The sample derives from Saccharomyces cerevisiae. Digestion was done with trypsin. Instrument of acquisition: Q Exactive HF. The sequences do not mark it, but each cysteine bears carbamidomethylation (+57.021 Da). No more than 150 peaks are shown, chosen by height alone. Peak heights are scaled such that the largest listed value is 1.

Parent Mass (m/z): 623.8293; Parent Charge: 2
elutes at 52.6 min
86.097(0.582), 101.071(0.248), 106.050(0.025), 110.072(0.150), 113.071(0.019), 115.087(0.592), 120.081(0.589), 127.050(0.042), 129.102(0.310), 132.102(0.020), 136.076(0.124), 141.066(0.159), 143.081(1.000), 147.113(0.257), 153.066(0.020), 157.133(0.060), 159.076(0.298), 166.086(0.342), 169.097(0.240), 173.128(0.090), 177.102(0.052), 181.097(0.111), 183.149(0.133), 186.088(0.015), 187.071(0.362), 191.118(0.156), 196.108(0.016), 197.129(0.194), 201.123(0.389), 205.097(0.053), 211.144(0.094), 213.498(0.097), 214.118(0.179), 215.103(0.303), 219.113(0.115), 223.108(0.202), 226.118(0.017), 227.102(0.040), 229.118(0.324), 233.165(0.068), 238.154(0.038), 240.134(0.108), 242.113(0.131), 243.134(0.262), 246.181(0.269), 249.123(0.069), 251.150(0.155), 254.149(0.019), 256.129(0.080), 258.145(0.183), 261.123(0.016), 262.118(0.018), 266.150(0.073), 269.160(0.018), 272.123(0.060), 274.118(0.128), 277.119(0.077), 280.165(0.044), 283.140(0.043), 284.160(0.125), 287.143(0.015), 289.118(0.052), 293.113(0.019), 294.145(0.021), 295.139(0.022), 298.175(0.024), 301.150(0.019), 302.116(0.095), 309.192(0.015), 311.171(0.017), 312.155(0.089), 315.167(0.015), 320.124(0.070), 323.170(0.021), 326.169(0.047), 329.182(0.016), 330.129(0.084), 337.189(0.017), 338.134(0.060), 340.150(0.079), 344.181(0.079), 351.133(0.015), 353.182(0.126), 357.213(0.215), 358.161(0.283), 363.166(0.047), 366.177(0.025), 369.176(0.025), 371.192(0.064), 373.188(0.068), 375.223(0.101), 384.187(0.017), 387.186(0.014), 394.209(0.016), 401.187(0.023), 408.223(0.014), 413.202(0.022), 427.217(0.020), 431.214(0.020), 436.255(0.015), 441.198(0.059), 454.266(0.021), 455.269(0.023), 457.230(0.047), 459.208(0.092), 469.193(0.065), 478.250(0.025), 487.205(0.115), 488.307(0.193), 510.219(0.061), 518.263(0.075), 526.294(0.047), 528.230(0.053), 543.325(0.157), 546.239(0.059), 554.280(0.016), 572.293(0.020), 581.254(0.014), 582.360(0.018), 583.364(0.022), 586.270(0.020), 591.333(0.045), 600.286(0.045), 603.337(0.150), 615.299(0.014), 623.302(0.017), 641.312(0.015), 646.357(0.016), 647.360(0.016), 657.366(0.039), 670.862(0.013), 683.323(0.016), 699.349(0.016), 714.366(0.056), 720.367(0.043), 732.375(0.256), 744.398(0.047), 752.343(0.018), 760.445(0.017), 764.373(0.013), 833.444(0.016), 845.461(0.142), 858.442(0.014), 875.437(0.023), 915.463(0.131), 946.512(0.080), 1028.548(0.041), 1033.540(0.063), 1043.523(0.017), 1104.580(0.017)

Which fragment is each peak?
147.113 = y1 +K | 246.181 = y2 +V | 375.223 = y3 +E | 488.307 = y4 +I | 603.337 = y5 +D | 732.375 = y6 +E | 845.461 = y7 +L | 946.512 = y8 +T | 1033.540 = y9 +S | 1104.580 = y10 +A | 143.081 = b2 +AA | 214.118 = b3 +A | 301.150 = b4 +S | 129.102 = y1-H2O | 357.213 = y3-H2O | 714.366 = y6-H2O | 196.108 = b3-H2O | 283.140 = b4-H2O | 384.187 = b5-H2O | 115.087 = a2 | 326.169 = internal TLE-H2O | 340.150 = internal LED-H2O | 344.181 = internal TLE | 358.161 = internal LED | 431.214 = internal STLE | 457.230 = internal DIEV | 459.208 = internal TLED | 487.205 = internal EDIE | 86.097 = immonium L/I

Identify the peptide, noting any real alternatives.
AAASTLEDIEVK
Chance of being right: 99%

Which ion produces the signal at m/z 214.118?
You are looking at b3 at m/z 214.118, which corresponds to the first 3 residues (AAA), charge 1+.